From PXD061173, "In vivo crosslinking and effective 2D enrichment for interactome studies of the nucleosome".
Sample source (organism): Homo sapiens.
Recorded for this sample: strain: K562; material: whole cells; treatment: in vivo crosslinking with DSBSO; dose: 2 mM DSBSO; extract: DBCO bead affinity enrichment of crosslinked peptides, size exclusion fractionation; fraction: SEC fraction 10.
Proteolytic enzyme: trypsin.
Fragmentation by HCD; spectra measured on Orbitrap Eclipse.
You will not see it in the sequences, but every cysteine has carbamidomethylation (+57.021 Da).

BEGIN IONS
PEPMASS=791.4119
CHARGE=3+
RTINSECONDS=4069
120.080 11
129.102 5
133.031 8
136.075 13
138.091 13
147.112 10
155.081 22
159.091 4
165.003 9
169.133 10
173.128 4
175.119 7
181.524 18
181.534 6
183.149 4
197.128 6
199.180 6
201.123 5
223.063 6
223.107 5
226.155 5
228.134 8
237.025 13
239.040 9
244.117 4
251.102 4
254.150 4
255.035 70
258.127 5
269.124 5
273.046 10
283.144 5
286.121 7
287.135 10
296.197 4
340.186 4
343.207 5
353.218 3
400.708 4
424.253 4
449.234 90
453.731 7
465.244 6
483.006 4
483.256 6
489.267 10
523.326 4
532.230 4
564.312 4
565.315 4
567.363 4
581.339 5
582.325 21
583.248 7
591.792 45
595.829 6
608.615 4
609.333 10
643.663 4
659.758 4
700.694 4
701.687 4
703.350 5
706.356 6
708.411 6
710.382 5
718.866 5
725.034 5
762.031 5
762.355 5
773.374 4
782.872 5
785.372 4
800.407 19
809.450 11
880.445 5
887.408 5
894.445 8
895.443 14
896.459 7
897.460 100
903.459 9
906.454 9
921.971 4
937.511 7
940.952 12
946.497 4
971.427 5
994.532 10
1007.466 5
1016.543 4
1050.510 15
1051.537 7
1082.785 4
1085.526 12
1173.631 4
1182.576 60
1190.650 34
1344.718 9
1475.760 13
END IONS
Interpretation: GGATPVVGAVQGPVPGMPPMTQAPR (99%)
Modifications: none
Chemical formula: C103H170N30O30S2
Error: -0.1 ppm
Intensity explained: 53%
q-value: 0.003
Source protein: U1 small nuclear ribonucleoprotein A (SNRPA, P09012)
Order not shown by the fragments: G1-T4, P5-V6, G8-A9, P13-V14, M20-Q22, A23-P24
Ions assigned: 155.08 int(GP), 169.13 int(PV-CO), 175.12 y1, 197.13 int(PV), 228.13 int(VQ), 254.15 int(GPV), 269.12 b4-H2O, 286.12 int(PGM), 287.14 b4, 296.20 int(PVV), 343.21 y3, 353.22 int(PVVG), 400.71 y7²⁺, 424.25 int(PVVGA), 449.23 y8²⁺, 465.24 b6-H2O, 483.26 b6, 523.33 int(PVVGAV), 564.31 b7-H2O, 582.33 b7, 591.79 y11²⁺, 703.35 y6, 710.38 b9, 800.41 y7, 809.45 b10, 897.46 y8, 937.51 b11, 994.53 b12, 1085.53 y10, 1173.63 b14-NH3, 1182.58 y11, 1190.65 b14, 1344.72 b16, 1475.76 b17